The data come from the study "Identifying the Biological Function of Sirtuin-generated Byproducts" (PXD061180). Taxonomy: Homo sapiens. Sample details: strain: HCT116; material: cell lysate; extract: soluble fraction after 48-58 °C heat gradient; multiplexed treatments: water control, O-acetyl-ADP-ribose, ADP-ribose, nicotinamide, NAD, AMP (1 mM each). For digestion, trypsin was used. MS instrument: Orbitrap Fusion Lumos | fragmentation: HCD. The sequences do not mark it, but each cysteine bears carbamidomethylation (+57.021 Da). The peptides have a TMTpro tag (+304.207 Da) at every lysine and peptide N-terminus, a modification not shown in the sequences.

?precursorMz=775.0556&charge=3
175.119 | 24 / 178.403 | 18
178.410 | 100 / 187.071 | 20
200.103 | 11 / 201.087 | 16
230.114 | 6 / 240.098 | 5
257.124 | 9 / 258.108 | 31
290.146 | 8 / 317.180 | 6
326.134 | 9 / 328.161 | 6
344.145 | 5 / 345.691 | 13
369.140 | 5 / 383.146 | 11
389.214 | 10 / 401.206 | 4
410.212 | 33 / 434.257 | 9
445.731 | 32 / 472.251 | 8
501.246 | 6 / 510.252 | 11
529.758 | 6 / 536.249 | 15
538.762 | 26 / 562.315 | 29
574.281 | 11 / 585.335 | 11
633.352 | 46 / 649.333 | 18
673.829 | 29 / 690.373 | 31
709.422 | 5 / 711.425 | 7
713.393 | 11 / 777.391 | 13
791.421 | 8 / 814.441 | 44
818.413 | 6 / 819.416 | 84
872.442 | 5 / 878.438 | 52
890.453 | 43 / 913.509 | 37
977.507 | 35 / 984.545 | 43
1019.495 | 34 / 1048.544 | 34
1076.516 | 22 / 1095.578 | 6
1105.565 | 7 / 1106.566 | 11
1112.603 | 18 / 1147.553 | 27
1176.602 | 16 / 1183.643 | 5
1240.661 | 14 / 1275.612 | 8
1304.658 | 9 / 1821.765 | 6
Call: EQAGEAEGAQAVTQLM[Oxidation]VDR - firm
Chemical formula: C89[13C]7H160N26[15N]2O36S | Theoretical neutral mass: 2322.1446 Da | Intensity explained: 70% | Organism: Homo sapiens | Order not fixed by the main ion series: none
Assigned peaks: y1 at 175.119, y2 at 290.146, y3 at 389.214, y4 at 536.249, y5 at 649.333, y6 at 777.391, y7 at 878.438, y8 at 977.507, y9 at 1048.544, y10 at 1176.602, y12 at 1304.658, b1 at 434.257, b2 at 562.315, b3 at 633.352, b4 at 690.373, b5 at 819.416, b6 at 890.453, b7 at 1019.495, b8 at 1076.516, b9 at 1147.553, b10 at 1275.612, y4-CH4SO at 472.251, y5-CH4SO at 585.335, y6-CH4SO at 713.393, y7-CH4SO at 814.441, y8-CH4SO at 913.509, y9-CH4SO at 984.545, y10-CH4SO at 1112.603, y11-CH4SO at 1183.643, y12-CH4SO at 1240.661, b6-H2O at 872.442, a5 at 791.421, int GE at 187.071, int QA at 200.103, int EA at 201.087, int TQ at 230.114, int AGE-H2O at 240.098, int QAG at 257.124, int AGE at 258.108, int GAQA at 328.161